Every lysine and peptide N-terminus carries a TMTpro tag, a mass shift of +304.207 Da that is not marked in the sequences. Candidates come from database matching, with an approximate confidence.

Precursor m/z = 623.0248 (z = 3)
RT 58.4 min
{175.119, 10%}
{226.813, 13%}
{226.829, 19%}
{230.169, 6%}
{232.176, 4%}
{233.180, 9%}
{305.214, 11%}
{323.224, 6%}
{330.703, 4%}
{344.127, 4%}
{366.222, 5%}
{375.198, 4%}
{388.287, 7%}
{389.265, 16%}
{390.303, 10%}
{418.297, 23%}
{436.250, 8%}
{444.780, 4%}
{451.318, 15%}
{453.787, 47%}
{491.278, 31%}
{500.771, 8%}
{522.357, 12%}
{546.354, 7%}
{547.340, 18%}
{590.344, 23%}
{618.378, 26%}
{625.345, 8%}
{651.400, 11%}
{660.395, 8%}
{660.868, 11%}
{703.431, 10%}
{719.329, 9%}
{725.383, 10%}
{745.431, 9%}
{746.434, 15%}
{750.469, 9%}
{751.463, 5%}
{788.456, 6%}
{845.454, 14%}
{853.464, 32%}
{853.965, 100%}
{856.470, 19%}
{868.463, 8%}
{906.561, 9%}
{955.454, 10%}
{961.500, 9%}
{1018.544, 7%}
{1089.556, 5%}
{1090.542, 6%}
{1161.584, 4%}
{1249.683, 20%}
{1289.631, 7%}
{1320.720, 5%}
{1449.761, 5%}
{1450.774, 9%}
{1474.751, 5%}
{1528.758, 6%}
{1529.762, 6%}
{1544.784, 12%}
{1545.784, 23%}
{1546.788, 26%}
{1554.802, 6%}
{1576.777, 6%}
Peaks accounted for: 175.12: y_1 | 389.27: y_4^2 | 906.56: y_5 | 453.79: y_5^2 | 1249.68: y_8 | 625.35: y_8^2 | 1320.72: y_9 | 660.87: y_9^2 | 1449.76: y_10 | 725.38: y_10^2 | 418.30: b_1 | 547.34: b_2 | 618.38: b_3 | 961.50: b_6 | 1090.54: b_7 | 444.78: y_5-H2O^2 | 390.30: a_1 | 344.13: internal PMD | 305.21: intact tag | 1450.77: y_10+i
Peptide: IEAPMDEGLKR
Posterior probability: 0.99
Other possibilities: none in contention
Modifications: only the fixed ones
Formula: C69[13C]14H141N17[15N]4O24S
Precursor error: -0.2 ppm
Order taken from the database: P4-D6, G8-K10

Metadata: Proteolytic enzyme: trypsin. Instrument for these spectra: Orbitrap Fusion Lumos.